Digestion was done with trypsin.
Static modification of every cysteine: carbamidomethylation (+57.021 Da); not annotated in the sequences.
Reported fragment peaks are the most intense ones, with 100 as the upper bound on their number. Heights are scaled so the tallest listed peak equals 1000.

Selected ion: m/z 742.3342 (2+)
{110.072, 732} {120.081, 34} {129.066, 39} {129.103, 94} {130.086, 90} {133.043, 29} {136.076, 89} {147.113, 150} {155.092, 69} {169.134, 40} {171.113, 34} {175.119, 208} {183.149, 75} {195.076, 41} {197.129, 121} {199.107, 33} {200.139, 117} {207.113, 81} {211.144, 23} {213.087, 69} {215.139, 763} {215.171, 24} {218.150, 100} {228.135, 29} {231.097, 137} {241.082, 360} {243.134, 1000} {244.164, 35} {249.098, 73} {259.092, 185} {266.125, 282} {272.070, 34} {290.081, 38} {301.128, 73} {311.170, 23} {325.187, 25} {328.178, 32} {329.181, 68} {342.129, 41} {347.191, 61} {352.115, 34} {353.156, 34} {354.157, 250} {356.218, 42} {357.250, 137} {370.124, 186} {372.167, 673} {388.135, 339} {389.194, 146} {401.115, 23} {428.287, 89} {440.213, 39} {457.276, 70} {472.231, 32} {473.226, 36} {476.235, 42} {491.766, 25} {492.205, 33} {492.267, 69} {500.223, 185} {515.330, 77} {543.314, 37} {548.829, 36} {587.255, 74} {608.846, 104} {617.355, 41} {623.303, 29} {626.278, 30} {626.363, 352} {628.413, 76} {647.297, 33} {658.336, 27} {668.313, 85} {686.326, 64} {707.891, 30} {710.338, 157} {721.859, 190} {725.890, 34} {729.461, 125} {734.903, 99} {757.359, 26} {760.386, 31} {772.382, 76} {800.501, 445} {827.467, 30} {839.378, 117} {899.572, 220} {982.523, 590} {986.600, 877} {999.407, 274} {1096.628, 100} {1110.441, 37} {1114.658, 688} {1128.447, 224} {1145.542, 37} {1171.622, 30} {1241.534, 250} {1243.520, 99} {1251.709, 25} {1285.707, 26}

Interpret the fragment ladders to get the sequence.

Precursor record: m/z 742.3342 | charge 2+ | neutral mass 1482.654 Da.

y-ion series, C-terminus onward, starting at 19.018 (water plus a proton):
y1 147.113: +128.095 = K
y2 218.150: +71.037 = A
y3 347.191: +129.041 = E
y4 476.235: +129.044 = E
y5 623.303: +147.068 = F
y6 710.338: +87.035 = S
y7 839.378: +129.040 = E
y8 999.407: +160.029 = C(+57.02)
y9 1128.447: +129.040 = E
y10 1241.534: +113.087 = L/I
MH+ minus the last y ion: 242.13 = a gap (could be E + L/I, or K + N, in either order)

b series | from N-terminus | start H+ (1.007):
b2 243.134: +242.127 = a gap (could be E + L/I, or K + N, in either order)
b3 356.218: +113.084 = L/I

These steps get as far as [242.127 Da]LECESFEEAK, leaving the gaps open. I and L are not distinguished.

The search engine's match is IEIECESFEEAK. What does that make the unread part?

242.127 = IE (calculated 242.127)
Its calculated mass is 1482.655 Da, and the precursor gives 1482.654.

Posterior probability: 99%
Peak labels:
147.113  y1
218.150  y2
347.191  y3
476.235  y4
623.303  y5
710.338  y6
839.378  y7
999.407  y8
1128.447  y9
1241.534  y10
243.134  b2
356.218  b3
129.103  y1-H2O
130.086  y1-NH3
200.139  y2-H2O
329.181  y3-H2O
1110.441  y9-H2O
215.139  a2
120.081  F immonium
133.043  C(cam) immonium